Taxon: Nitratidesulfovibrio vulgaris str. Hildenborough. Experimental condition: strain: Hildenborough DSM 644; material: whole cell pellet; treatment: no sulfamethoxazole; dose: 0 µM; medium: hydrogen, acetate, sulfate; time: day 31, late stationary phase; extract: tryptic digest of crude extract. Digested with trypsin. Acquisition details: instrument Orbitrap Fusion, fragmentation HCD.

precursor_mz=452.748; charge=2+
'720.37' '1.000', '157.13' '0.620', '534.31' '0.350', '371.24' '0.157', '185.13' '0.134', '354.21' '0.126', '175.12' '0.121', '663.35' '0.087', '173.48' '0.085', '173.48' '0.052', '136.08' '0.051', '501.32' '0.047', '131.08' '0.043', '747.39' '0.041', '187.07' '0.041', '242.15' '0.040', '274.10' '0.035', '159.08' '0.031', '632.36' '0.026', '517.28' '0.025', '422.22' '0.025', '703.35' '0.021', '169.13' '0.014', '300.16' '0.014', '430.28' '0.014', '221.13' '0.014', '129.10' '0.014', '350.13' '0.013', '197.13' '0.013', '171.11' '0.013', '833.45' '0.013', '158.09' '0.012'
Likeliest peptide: ALGEYPVR (very high, 99%)
Modified residues: none
Theoretical neutral mass: 903.4814 Da
Intensity explained: 88%
Backbone bonds with an ion: 6 of 7
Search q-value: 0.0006
Species: Nitratidesulfovibrio vulgaris
Marked peaks: 720.37 [y6], 157.13 [a2], 534.31 [y4], 371.24 [y3], 185.13 [b2], 354.21 [y3-NH3], 175.12 [y1], 663.35 [y5], 136.08 [imm. Y], 187.07 [internal GE], 242.15 [b3], 159.08 [internal GE-CO], 517.28 [y4-NH3], 703.35 [y6-NH3], 169.13 [internal PV-CO], 300.16 [internal LGE], 350.13 [internal GEY], 197.13 [internal PV], 171.11 [internal LG], 833.45 [y7], 158.09 [y1-NH3]